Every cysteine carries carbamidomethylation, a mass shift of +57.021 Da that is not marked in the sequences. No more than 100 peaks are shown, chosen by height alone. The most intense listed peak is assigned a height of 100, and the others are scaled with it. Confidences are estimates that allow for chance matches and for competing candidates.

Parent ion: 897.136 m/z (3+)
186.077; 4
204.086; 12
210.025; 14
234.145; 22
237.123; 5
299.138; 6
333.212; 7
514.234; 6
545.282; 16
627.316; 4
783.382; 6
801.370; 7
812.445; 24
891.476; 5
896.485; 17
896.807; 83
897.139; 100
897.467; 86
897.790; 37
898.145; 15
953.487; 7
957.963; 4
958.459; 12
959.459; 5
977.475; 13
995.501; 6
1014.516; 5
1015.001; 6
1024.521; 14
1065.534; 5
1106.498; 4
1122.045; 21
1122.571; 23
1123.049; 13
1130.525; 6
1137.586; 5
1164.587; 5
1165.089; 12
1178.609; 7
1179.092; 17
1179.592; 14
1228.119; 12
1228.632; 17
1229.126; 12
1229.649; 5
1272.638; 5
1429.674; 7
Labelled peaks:
234.145: y2
333.212: y3
801.370: b7
1429.674: b13
957.963: b17^2
1014.516: b18^2
1122.045: b20^2
1178.609: b21^2
1228.119: b22^2
896.807: precursor^3
897.139: precursor^3 M+1
897.467: precursor^3 M+2
958.459: b17^2 M+1
Proposed peptide: IREEGTDLEVTAN[Deamidated]RISEITNIVSK selected as M+1
Assignment confidence: 0.50
Could also be: IREEGTDLEVTAN[Deamidated]RISEITN[Deamidated]IVSK (0.40)
From protein: Pregnancy zone protein (PZP, P20742)
Residues: 322-345
Organism: Homo sapiens

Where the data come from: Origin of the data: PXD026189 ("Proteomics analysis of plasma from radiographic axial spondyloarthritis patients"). Origin (species): Homo sapiens. Digestion of the proteins employed trypsin. The peptides were measured on Q Exactive HF.